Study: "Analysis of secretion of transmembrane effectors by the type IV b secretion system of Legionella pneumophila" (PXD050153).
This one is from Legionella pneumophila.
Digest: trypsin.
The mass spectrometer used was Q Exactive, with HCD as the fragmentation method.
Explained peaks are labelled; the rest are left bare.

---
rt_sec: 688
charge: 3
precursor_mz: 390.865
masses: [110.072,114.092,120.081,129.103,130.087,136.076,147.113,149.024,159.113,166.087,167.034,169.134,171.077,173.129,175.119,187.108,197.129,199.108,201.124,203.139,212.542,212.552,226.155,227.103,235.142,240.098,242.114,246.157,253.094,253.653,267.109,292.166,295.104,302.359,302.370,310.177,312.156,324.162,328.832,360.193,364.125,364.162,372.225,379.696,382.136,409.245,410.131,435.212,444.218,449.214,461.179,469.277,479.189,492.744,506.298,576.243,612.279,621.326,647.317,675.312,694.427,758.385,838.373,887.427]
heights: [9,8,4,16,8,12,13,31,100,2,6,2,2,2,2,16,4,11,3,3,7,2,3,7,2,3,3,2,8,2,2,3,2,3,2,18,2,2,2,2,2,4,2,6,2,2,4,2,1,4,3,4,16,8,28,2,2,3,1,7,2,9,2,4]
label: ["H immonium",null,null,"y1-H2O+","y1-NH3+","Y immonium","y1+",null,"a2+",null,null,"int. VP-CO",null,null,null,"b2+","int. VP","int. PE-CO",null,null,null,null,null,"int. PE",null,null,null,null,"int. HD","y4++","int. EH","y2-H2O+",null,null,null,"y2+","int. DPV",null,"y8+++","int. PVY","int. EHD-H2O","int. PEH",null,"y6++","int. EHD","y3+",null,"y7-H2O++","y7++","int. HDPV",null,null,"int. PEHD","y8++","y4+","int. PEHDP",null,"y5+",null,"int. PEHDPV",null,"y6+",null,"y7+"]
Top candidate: SVPEHDPVYK - very high
Modified residues: none; Calculated mass: 1169.5717 Da; Share of listed intensity explained: 75%; From protein: ATP-dependent zinc metalloprotease FtsH (ftsH, A0AAN5T7W4); Position in protein: 428-437; Measured neutral mass: 1169.573 Da; Residues the ladder does not order: S1-V2